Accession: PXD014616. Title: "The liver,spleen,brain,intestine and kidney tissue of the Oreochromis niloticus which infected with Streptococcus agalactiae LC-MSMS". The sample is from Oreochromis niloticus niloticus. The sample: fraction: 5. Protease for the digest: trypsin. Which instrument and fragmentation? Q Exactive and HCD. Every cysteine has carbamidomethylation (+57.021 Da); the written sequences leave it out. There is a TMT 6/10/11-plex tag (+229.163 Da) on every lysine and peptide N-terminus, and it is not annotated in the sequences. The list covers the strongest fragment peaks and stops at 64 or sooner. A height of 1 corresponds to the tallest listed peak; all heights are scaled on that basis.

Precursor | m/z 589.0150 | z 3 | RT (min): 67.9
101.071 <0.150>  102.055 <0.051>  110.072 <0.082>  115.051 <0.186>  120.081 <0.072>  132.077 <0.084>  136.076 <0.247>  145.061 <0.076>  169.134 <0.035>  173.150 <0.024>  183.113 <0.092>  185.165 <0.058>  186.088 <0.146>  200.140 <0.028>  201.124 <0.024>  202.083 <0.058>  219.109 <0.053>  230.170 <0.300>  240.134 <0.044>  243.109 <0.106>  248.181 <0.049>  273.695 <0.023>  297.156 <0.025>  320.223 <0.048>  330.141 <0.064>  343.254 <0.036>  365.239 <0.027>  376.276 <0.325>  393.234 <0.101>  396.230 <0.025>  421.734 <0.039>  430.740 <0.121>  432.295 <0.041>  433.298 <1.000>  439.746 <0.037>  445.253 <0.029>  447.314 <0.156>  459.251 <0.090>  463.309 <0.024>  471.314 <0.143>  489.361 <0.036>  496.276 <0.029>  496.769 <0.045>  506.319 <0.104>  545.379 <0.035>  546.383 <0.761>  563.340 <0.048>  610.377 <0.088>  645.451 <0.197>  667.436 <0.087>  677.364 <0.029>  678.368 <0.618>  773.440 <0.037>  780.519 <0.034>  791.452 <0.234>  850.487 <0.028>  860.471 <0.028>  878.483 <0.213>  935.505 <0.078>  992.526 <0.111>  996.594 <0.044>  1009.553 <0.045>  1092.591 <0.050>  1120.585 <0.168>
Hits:
1. YLGDLSGGQVLGK, 0.99
Mods: only the fixed ones
Error: +2.5 ppm
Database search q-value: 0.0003
From protein: Heme oxygenase (HMOX1, A0A669B1F9)
Protein positions: 143-155
Taxon: Oreochromis niloticus
Measured neutral mass: 1764.023 Da
Order not fixed by the main ion series: none
Peak identities:
101.071 <0.150>(immonium Q)  102.055 <0.051>(none)  110.072 <0.082>(none)  115.051 <0.186>(internal GG)  120.081 <0.072>(none)  132.077 <0.084>(none)  136.076 <0.247>(immonium Y)  145.061 <0.076>(internal SG)  169.134 <0.035>(none)  173.150 <0.024>(none)  183.113 <0.092>(internal LS-H2O)  185.165 <0.058>(none)  186.088 <0.146>(internal GQ)  200.140 <0.028>(none)  201.124 <0.024>(internal LS)  202.083 <0.058>(internal SGG)  219.109 <0.053>(none)  230.170 <0.300>(whole tag)  240.134 <0.044>(none)  243.109 <0.106>(internal GGQ)  248.181 <0.049>(none)  273.695 <0.023>(y3^2)  297.156 <0.025>(none)  320.223 <0.048>(none)  330.141 <0.064>(internal SGGQ)  343.254 <0.036>(none)  365.239 <0.027>(a1)  376.276 <0.325>(y1)  393.234 <0.101>(b1)  396.230 <0.025>(none)  421.734 <0.039>(none)  430.740 <0.121>(none)  432.295 <0.041>(none)  433.298 <1.000>(y2)  439.746 <0.037>(none)  445.253 <0.029>(none)  447.314 <0.156>(none)  459.251 <0.090>(none)  463.309 <0.024>(none)  471.314 <0.143>(none)  489.361 <0.036>(none)  496.276 <0.029>(none)  496.769 <0.045>(none)  506.319 <0.104>(b2)  545.379 <0.035>(none)  546.383 <0.761>(y3)  563.340 <0.048>(b3)  610.377 <0.088>(none)  645.451 <0.197>(y4)  667.436 <0.087>(none)  677.364 <0.029>(none)  678.368 <0.618>(b4)  773.440 <0.037>(b5-H2O)  780.519 <0.034>(none)  791.452 <0.234>(b5)  850.487 <0.028>(a6)  860.471 <0.028>(b6-H2O)  878.483 <0.213>(b6)  935.505 <0.078>(b7)  992.526 <0.111>(b8)  996.594 <0.044>(none)  1009.553 <0.045>(none)  1092.591 <0.050>(a9)  1120.585 <0.168>(b9)